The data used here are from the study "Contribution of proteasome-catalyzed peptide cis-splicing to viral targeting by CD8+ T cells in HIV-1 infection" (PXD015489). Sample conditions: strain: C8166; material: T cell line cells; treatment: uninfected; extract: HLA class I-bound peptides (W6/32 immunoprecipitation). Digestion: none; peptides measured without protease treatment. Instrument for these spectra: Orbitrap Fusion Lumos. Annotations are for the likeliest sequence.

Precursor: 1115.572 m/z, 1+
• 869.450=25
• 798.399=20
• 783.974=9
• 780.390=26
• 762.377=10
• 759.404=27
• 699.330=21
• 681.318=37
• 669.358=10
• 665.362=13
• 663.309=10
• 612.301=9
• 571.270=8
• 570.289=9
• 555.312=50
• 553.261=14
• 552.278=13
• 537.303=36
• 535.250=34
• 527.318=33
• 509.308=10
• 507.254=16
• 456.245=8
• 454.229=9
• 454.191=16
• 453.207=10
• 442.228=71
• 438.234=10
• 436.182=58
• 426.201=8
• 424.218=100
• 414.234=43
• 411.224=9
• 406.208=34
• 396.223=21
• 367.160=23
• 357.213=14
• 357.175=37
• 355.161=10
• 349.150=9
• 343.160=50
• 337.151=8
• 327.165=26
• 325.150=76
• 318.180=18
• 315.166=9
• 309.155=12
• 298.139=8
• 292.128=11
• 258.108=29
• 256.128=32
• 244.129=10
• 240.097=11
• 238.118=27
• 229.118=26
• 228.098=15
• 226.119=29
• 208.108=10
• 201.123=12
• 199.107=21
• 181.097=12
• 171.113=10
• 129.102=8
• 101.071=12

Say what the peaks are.
- y2+ +LW, 318.18
- y7+, 759.40
- b2+ +VE, 229.12
- b3+ +Q, 357.18
- b4+ +P, 454.23
- b6+ +TG, 612.30
- b7+ +S, 699.33
- b8+ +V, 798.40
- y8-H2O+, 869.45
- b7-H2O+, 681.32
- b8-H2O+, 780.39
- a2+, 201.12
- Imm-Q, 101.07

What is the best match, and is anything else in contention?
VEQPTGSVLW
Est. probability: 99%
Alternatives: n/a

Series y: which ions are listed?
y2 and y7.

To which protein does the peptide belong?
RAF proto-oncogene serine/threonine-protein kinase (RAF1, P04049), residues 502 to 511.